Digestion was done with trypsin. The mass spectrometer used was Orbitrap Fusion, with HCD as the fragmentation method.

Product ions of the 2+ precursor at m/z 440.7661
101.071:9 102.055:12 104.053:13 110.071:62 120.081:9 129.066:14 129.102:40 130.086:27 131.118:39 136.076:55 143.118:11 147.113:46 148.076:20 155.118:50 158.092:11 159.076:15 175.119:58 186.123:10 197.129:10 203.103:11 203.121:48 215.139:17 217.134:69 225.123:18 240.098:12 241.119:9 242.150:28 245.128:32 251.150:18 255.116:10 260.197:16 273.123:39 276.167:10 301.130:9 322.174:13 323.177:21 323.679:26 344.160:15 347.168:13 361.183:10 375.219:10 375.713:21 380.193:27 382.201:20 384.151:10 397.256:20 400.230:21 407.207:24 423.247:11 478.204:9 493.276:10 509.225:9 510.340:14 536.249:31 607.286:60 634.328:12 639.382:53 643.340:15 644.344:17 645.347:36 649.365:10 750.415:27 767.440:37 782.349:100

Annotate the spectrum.
* 147.113 = y1
* 260.197 = y2
* 397.256 = y3
* 510.340 = y4
* 639.382 = y5
* 767.440 = y6
* 242.150 = b2
* 129.102 = y1-18
* 130.086 = y1-17
* 750.415 = y6-17
* 375.219 = y6-18^2
* 375.713 = y6-17^2
* 225.123 = b2-17
* 380.193 = internal EIH
* 493.276 = internal EIHI
* 101.071 = immonium Q
* 102.055 = immonium E
* 110.071 = immonium H

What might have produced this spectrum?
IQEIHIK
Estimated confidence: 99%

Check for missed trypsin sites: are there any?
None were missed.

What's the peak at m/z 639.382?
The peak at m/z 639.382 is y5: the last 5 residues (EIHIK), charge 1+.

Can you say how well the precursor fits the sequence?
Calculated m/z: 440.7662; error: -0.2 ppm.